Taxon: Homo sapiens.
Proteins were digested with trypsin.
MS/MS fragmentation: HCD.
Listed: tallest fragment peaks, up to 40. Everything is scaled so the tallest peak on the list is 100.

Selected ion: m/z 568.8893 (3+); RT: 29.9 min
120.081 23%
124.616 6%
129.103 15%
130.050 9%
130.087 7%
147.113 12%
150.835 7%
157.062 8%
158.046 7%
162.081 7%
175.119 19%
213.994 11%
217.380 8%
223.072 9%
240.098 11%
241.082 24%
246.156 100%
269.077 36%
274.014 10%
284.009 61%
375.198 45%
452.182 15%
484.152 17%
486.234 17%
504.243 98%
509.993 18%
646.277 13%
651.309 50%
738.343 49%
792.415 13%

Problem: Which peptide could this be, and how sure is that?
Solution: EC(+57.02)MEEKC(+57.02)SFEEAR
Confidence in the match: fairly confident, 90%

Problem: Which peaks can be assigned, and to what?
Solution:
120.08 → F immonium
175.12 → y1
246.16 → y2
375.20 → y3
486.23 → y4-H2O
504.24 → y4
651.31 → y5
738.34 → y6

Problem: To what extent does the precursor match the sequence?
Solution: Theoretical m/z = 568.8936, thus error = -7.5 ppm.

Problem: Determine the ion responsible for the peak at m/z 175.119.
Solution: The annotation at m/z 175.119 is y1, which stands for the last residue (R), charge 1+.